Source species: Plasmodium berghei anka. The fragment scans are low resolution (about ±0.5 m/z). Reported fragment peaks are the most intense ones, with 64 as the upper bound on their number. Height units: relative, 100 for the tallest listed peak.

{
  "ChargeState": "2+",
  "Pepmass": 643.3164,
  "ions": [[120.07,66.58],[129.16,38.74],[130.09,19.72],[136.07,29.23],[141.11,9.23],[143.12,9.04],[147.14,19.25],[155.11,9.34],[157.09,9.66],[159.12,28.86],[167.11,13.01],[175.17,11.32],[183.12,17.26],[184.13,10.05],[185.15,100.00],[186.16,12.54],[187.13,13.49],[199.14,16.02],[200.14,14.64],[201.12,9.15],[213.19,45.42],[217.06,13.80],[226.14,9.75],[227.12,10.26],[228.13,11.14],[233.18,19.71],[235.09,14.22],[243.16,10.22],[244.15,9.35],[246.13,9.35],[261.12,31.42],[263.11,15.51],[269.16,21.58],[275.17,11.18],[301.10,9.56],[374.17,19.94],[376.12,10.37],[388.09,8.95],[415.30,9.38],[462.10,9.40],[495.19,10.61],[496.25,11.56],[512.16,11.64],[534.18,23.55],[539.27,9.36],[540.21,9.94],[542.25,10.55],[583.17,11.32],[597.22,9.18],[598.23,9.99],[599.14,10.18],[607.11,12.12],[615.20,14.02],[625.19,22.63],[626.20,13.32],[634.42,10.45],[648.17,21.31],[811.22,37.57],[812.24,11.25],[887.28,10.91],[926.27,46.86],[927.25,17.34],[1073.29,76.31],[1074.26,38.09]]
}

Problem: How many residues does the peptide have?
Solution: The peptide is 11 residues long.

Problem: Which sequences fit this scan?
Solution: {"VLFDYNC[+57.0215]LGGK": "confident, 99%"}

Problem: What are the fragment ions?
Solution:
120.07,imm(F)
129.16,y1-H2O
136.07,imm(Y)
147.14,y1
185.15,a2
213.19,b2
243.16,y3-H2O
261.12,y3
374.17,y4
534.18,y5
634.42,prec-H2O++
648.17,y6
811.22,y7
812.24,y7 M+1
926.27,y8
927.25,y8 M+1
1073.29,y9
1074.26,y9 M+1

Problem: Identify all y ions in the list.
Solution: y1, y3, y4, y5, y6, y7, y8 and y9.